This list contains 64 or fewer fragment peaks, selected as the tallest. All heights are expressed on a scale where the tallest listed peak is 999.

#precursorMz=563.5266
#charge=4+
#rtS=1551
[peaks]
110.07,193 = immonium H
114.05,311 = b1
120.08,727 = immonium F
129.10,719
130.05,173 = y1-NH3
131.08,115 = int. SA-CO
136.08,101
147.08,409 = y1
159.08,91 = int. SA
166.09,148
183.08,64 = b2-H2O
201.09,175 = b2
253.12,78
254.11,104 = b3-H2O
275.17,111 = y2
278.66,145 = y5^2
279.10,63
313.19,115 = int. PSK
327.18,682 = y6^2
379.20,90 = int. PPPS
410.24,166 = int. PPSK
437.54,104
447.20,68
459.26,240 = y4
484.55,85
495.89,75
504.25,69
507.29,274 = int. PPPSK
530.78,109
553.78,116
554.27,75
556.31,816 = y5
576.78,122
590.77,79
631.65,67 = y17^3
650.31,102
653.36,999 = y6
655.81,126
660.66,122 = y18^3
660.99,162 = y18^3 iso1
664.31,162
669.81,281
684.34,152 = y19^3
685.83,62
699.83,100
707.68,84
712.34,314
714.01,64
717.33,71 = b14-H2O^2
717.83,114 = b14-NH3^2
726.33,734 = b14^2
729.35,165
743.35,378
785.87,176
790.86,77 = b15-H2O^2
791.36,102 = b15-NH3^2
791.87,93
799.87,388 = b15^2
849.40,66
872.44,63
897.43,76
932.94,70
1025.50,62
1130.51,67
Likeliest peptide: [Acetyl]-ASASARGNQDKDAHFPPPSKQ, secure
Elemental formula: C95H147N31O33
Calculated mass: 2250.0778 Da
Precursor error: -0.2 ppm
From protein: OCIA domain-containing protein 2 (OCIAD2, Q56VL3)
Taxon: Homo sapiens
Precursor neutral mass: 2250.077 Da
Stretches of unproven order: A5-H14, P18-S19

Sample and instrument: The sample comes from Homo sapiens. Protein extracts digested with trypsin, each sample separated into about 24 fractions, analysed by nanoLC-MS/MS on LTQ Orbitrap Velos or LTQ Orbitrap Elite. Fragmentation technique: HCD.